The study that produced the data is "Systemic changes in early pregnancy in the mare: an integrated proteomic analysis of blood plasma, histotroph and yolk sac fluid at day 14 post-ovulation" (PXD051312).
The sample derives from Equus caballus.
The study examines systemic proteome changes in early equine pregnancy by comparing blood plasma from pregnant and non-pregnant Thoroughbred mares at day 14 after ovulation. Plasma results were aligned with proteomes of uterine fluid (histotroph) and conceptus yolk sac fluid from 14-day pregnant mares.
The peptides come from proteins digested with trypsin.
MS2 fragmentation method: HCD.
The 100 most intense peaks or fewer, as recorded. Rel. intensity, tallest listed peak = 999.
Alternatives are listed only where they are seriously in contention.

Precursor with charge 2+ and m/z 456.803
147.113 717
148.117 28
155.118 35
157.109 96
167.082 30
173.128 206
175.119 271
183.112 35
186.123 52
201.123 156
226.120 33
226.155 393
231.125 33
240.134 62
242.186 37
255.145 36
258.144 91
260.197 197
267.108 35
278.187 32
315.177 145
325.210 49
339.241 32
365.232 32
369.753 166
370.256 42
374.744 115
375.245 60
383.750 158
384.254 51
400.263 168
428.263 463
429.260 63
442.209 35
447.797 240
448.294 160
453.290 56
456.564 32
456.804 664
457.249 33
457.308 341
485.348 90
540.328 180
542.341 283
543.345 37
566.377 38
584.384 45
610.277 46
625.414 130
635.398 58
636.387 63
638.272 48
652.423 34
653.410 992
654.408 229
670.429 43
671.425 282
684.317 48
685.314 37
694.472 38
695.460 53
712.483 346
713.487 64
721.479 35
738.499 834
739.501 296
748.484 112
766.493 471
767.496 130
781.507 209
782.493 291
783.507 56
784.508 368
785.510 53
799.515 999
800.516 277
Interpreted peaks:
  147.113 y1 +K
  260.197 y2 +L
  485.348 y4 +PK
  712.483 y6 +AR
  799.515 y7 +S
  400.263 y7²⁺
  201.123 b2 +LS
  428.263 b4 +AR
  653.410 b6 +PK
  766.493 b7 +L
  383.750 b7²⁺
  242.186 y2-H2O
  695.460 y6-NH3
  781.507 y7-H2O
  782.493 y7-NH3
  183.112 b2-H2O
  635.398 b6-H2O
  636.387 b6-NH3
  748.484 b7-H2O
  374.744 b7-H2O²⁺
  173.128 a2
  625.414 a6
  738.499 a7
  447.797 prec-H2O²⁺
  456.804 prec²⁺
  226.155 internal-PK
  315.177 internal-SAR
  339.241 internal-PKL
  453.290 internal-ARPK
  148.117 y1 iso1
  375.245 b7-H2O²⁺ iso1
  384.254 b7²⁺ iso1
  448.294 prec-H2O²⁺ iso1
  457.308 prec²⁺ iso1
  654.408 b6 iso1
  713.487 y6 iso1
  739.501 a7 iso1
  767.496 b7 iso1
  800.516 y7 iso1
Rank 1: LSARPKLK
Certainty: 85%
Modified residues: none
Chemical formula: C41H77N13O10
Theoretical neutral mass: 911.5916 Da
Cleavages seen: 5 of 7
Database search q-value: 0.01
From protein: Glutathione S-transferase (LOC100053249, F6VSN2)
Location: 194-201
Observed mass: 911.591 Da
Order taken from the database: A3-R4, P5-K6